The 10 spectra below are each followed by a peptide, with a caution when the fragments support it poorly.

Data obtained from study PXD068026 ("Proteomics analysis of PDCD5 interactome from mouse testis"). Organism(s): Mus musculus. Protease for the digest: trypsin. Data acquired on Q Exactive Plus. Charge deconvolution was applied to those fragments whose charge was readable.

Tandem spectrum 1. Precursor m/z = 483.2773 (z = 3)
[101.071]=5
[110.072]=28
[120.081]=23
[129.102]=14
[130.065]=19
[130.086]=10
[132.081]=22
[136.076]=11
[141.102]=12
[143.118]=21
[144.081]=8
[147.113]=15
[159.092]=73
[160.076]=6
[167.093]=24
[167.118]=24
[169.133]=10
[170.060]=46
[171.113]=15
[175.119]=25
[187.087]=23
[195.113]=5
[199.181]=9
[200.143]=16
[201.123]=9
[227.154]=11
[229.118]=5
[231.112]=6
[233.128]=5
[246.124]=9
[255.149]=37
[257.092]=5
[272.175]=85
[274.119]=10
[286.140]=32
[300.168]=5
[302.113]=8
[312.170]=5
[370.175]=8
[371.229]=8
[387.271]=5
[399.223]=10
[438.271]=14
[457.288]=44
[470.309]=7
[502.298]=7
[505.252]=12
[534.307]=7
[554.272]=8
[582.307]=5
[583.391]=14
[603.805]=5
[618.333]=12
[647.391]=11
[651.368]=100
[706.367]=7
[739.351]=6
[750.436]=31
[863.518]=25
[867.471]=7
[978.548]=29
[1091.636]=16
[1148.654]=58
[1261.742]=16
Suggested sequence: WIGLDLVH(cam)GKPR, probability 75%
Fragment matches: 175.119: y1 | 272.175: y2 | 457.288: y4 | 651.368: y5 | 750.436: y6 | 863.518: y7 | 978.548: y8 | 1091.636: y9 | 1148.654: y10 | 1261.742: y11 | 300.168: b2 | 143.118: internal-IG-CO | 171.113: internal-IG | 201.123: internal-LD-CO | 229.118: internal-LD | 286.140: internal-GLD | 399.223: internal-IGLD | 110.072: H immonium | 159.092: W immonium

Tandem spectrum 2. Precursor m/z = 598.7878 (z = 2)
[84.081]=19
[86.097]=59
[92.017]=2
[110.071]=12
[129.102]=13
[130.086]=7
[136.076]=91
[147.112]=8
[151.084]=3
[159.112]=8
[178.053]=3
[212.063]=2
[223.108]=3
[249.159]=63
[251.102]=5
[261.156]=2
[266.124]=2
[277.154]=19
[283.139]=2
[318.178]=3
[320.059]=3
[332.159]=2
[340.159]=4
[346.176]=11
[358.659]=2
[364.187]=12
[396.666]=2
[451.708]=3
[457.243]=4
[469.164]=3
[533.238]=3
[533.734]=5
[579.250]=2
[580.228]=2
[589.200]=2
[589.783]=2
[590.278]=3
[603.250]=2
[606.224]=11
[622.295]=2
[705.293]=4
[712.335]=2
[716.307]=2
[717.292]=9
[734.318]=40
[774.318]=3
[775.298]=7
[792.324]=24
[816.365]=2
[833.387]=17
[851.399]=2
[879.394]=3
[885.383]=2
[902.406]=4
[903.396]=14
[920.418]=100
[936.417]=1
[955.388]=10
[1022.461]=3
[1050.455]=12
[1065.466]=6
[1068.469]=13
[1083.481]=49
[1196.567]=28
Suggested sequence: LYSVHQEGNK + a sodium ion in place of a proton (+21.982 Da) (site open), probability 90%
Fragment matches: 147.112: y1 | 261.156: y2 | 318.178: y3 | 734.318: y6 | 833.387: y7 | 920.418: y8 | 1083.481: y9 | 277.154: b2 | 364.187: b3 | 879.394: b7 | 936.417: b8 | 1050.455: b9 | 129.102: y1-H2O | 130.086: y1-NH3 | 579.250: y5-H2O | 580.228: y5-NH3 | 716.307: y6-H2O | 717.292: y6-NH3 | 358.659: y6-H2O^2 | 816.365: y7-NH3 | 902.406: y8-H2O | 903.396: y8-NH3 | 451.708: y8-H2O^2 | 1065.466: y9-H2O | 533.238: y9-H2O^2 | 533.734: y9-NH3^2 | 346.176: b3-H2O | 249.159: a2 | 851.399: a7 | 1022.461: a9 | 589.783: p-H2O^2 | 590.278: p-NH3^2 | 1196.567: p | 223.108: internal-YS-CO | 251.102: internal-YS | 266.124: internal-HQ | 84.081: K-NH3 immonium | 86.097: L/I immonium | 110.071: H immonium | 136.076: Y immonium

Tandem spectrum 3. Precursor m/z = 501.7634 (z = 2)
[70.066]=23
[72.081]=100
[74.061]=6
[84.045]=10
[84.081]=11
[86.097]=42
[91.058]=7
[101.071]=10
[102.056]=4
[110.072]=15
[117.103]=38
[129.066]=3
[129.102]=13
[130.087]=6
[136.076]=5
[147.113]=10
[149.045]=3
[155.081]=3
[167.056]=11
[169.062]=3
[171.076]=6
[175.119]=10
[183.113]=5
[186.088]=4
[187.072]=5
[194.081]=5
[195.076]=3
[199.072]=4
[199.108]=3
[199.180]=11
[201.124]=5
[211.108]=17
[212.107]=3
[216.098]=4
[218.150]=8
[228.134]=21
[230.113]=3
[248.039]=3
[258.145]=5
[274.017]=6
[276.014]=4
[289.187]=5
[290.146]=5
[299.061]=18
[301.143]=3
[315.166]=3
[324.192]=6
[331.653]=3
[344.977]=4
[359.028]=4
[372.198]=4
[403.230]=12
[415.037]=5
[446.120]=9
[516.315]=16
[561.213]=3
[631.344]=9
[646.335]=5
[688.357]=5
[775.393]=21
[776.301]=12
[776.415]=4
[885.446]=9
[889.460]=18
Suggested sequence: VQSGN(deam)INAAK, probability 99%
Fragment matches: 147.113: y1 | 218.150: y2 | 289.187: y3 | 403.230: y4 | 516.315: y5 | 631.344: y6 | 688.357: y7 | 775.393: y8 | 228.134: b2 | 315.166: b3 | 129.102: y1-H2O | 130.087: y1-NH3 | 201.124: y2-NH3 | 885.446: y9-H2O | 211.108: b2-NH3 | 186.088: internal-NA | 216.098: internal-QS | 72.081: V immonium | 84.045: Q-NH3 immonium | 84.081: K-NH3 immonium | 86.097: L/I immonium | 101.071: Q immonium

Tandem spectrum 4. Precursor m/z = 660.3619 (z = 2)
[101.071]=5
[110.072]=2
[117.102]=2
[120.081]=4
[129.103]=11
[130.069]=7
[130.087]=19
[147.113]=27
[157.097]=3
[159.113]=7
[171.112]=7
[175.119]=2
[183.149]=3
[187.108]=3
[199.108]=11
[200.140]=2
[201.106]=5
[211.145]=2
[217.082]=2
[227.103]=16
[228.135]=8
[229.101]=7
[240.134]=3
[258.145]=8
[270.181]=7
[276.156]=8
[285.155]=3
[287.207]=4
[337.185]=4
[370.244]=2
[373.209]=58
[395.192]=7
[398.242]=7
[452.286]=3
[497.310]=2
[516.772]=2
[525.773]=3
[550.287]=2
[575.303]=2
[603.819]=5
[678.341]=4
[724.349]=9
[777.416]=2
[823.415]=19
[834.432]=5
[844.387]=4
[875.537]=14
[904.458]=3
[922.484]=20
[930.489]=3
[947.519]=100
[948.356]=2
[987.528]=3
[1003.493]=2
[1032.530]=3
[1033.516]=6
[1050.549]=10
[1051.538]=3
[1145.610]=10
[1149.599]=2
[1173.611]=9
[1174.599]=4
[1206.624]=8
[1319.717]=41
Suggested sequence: LGVQVVITDPEK + a sodium ion in place of a proton (+21.982 Da) (site open), probability 90%
Source protein: T-complex protein 1 subunit alpha (Tcp1, P11983); Position in protein: 248-259
Fragment matches: 147.113: y1 | 276.156: y2 | 373.209: y3 | 724.349: y6 | 823.415: y7 | 922.484: y8 | 1050.549: y9 | 525.773: y9^2 | 1149.599: y10 | 575.303: y10^2 | 1206.624: y11 | 603.819: y11^2 | 171.112: b2 | 270.181: b3 | 398.242: b4 | 497.310: b5 | 947.519: b9 | 1173.611: b11 | 129.103: y1-H2O | 130.087: y1-NH3 | 258.145: y2-H2O | 1032.530: y9-H2O | 1033.516: y9-NH3 | 516.772: y9-H2O^2 | 930.489: b9-NH3 | 370.244: a4 | 1145.610: a11 | 1319.717: p | 157.097: internal-GV | 199.108: internal-PE-CO | 200.140: internal-VQ-CO | 227.103: internal-PE | 228.135: internal-VQ | 285.155: internal-GVQ | 101.071: Q immonium

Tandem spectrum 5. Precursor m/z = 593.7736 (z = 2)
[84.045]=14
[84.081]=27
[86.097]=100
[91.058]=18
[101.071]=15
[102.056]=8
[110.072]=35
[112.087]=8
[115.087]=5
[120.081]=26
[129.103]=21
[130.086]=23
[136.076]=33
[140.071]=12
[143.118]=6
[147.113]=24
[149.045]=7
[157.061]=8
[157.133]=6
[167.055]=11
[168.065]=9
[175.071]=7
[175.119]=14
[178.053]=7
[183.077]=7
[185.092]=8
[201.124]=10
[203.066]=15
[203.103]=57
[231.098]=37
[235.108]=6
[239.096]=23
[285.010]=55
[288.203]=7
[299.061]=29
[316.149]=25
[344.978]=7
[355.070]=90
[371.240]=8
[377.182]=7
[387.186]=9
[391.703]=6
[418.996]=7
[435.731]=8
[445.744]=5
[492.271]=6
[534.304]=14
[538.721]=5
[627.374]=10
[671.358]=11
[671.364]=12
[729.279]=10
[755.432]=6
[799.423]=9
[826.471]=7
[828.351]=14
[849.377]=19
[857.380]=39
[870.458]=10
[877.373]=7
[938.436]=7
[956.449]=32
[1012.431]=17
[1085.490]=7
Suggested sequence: unknown

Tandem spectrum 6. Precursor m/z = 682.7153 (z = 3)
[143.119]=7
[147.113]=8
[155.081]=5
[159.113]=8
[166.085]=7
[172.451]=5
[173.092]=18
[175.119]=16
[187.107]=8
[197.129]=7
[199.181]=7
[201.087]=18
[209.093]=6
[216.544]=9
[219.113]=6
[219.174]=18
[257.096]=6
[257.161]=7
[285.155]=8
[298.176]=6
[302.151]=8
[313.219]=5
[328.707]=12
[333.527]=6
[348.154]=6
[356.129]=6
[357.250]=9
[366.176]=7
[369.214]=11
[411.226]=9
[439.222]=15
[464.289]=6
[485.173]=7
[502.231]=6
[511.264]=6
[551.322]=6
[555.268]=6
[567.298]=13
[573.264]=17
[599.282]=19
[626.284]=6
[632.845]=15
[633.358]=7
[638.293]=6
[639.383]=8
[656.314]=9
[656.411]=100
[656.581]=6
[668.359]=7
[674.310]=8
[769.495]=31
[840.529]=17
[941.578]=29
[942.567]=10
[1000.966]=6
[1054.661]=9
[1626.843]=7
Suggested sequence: EAFATATAEVLTALPSLAIR selected as M+1, probability 90%
Source protein: Chaperonin containing TCP1 subunit 8-like 1 (Cct8l1, Q80YT3); Position in protein: 143-162
Fragment matches: 175.119: y1 | 656.411: y6 | 328.707: y6^2 | 769.495: y7 | 840.529: y8 | 941.578: y9 | 1054.661: y10 | 201.087: b2 | 348.154: b3 | 639.383: y6-NH3 | 502.231: b5-H2O | 573.264: b6-H2O | 674.310: b7-H2O | 173.092: a2 | 219.113: internal-AF | 298.176: internal-LPS | 369.214: internal-ALPS

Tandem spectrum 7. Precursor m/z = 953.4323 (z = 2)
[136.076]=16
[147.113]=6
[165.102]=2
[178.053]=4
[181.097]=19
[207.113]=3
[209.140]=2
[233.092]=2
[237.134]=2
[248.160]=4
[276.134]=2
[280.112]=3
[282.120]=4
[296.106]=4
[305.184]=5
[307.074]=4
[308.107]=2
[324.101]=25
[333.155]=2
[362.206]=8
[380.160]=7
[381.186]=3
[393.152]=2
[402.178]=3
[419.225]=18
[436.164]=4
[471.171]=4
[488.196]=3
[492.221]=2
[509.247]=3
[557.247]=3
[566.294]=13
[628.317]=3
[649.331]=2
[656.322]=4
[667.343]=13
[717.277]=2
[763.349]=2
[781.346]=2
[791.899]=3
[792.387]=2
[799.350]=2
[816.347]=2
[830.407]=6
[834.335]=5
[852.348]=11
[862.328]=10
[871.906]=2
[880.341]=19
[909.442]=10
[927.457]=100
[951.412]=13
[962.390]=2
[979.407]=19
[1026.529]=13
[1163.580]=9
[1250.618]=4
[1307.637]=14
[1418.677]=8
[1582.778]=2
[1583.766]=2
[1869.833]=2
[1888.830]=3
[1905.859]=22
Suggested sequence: YC(cam)FQGSHVPYTFGGGTK, probability 99%
Fragment matches: 147.113: y1 | 248.160: y2 | 305.184: y3 | 362.206: y4 | 419.225: y5 | 566.294: y6 | 667.343: y7 | 830.407: y8 | 927.457: y9 | 1026.529: y10 | 1163.580: y11 | 1250.618: y12 | 1307.637: y13 | 1582.778: y15 | 871.906: y16^2 | 324.101: b2 | 471.171: b3 | 880.341: b7 | 979.407: b8 | 649.331: y7-H2O | 909.442: y9-H2O | 1418.677: y14-NH3 | 862.328: b7-H2O | 962.390: b8-NH3 | 296.106: a2 | 852.348: a7 | 951.412: a8 | 1905.859: p | 209.140: internal-HV-CO | 237.134: internal-HV | 276.134: internal-FQ | 280.112: internal-C(cam)F-CO | 282.120: internal-GSH | 308.107: internal-C(cam)F | 333.155: internal-FQG | 381.186: internal-GSHV | 436.164: internal-C(cam)FQ | 136.076: Y immonium

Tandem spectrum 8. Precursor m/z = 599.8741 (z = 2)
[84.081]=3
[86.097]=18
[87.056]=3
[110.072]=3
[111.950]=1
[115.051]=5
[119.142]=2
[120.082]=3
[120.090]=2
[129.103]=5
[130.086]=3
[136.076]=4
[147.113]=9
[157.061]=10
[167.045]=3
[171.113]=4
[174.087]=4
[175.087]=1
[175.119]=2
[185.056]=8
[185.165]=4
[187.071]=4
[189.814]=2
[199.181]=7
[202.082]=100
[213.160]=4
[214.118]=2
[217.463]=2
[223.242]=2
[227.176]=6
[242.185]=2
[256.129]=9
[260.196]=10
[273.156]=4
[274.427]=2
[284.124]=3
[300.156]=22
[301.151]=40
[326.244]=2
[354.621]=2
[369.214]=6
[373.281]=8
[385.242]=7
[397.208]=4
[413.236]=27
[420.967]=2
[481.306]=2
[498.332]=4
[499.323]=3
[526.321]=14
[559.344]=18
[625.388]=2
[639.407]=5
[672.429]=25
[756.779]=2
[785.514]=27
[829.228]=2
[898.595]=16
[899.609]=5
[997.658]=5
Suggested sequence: SNVLIIGELLK, probability 99%
Fragment matches: 147.113: y1 | 260.196: y2 | 373.281: y3 | 559.344: y5 | 672.429: y6 | 785.514: y7 | 898.595: y8 | 997.658: y9 | 202.082: b2 | 301.151: b3 | 129.103: y1-H2O | 130.086: y1-NH3 | 242.185: y2-H2O | 185.056: b2-NH3 | 284.124: b3-NH3 | 397.208: b4-NH3 | 174.087: a2 | 273.156: a3 | 171.113: internal-IG | 185.165: internal-VL-CO | 187.071: internal-GE | 199.181: internal-LI-CO | 213.160: internal-VL | 214.118: internal-NV | 227.176: internal-LI | 300.156: internal-IGE | 326.244: internal-VLI | 84.081: K-NH3 immonium | 86.097: L/I immonium | 87.056: N immonium

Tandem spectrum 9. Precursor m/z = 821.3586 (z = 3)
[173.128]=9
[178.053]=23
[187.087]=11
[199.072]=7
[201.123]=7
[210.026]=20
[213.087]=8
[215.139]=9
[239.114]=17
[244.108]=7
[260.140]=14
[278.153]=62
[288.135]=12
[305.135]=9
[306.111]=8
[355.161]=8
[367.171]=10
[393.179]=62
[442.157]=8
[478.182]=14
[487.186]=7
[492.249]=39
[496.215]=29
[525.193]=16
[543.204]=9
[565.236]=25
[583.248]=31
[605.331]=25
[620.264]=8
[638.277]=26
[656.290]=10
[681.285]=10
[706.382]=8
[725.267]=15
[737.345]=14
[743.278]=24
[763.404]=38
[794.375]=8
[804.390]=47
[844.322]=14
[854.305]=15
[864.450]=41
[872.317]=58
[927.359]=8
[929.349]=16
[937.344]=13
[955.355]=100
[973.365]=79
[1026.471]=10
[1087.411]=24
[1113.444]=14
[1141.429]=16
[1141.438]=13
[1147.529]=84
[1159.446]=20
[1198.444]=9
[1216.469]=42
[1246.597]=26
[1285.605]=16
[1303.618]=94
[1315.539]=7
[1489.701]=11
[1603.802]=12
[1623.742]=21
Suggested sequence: HTQESC(cam)ETWGVN(-nh3)GETGTLVDMK, probability 70%
Fragment matches: 278.153: y2 | 393.179: y3 | 492.249: y4 | 605.331: y5 | 706.382: y6 | 763.404: y7 | 864.450: y8 | 1147.529: y11 | 1246.597: y12 | 1303.618: y13 | 1489.701: y14 | 239.114: b2 | 367.171: b3 | 496.215: b4 | 583.248: b5 | 743.278: b6 | 872.317: b7 | 973.365: b8 | 487.186: b8^2 | 1159.446: b9 | 1216.469: b10 | 1315.539: b11 | 1285.605: y13-H2O | 565.236: b5-H2O | 725.267: b6-H2O | 854.305: b7-H2O | 955.355: b8-H2O | 478.182: b8-H2O^2 | 1141.438: b9-H2O | 1198.444: b10-H2O | 844.322: a7 | 215.139: internal-TL | 244.108: internal-WG | 260.140: internal-TW-CO | 288.135: internal-TW

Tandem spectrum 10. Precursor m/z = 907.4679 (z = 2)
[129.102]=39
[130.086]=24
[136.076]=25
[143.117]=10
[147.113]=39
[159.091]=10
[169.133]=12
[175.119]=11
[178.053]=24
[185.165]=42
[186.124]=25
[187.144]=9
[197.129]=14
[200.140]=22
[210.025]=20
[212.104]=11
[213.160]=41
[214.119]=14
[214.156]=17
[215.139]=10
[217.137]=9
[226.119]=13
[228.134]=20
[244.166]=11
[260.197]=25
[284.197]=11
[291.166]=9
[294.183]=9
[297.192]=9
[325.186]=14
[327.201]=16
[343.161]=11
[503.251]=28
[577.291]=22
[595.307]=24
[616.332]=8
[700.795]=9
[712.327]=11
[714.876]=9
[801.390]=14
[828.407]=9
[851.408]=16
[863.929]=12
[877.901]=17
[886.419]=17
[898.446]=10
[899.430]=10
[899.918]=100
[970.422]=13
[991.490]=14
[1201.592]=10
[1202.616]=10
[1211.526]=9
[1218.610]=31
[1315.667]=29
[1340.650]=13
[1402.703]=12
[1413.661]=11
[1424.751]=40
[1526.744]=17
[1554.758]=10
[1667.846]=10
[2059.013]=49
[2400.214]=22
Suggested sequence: VLAQNSGYDLQETLIK with a sodium ion in place of a proton (+21.982 Da); the site is not settled, probability 40%
Fragment matches: 147.113: y1 | 260.197: y2 | 1201.592: y10 | 1402.703: y12 | 801.390: y14^2 | 213.160: b2 | 284.197: b3 | 970.422: b9 | 1554.758: b14 | 1667.846: b15 | 129.102: y1-H2O | 130.086: y1-NH3 | 185.165: a2 | 1526.744: a14 | 898.446: p-H2O^2 | 136.076: Y immonium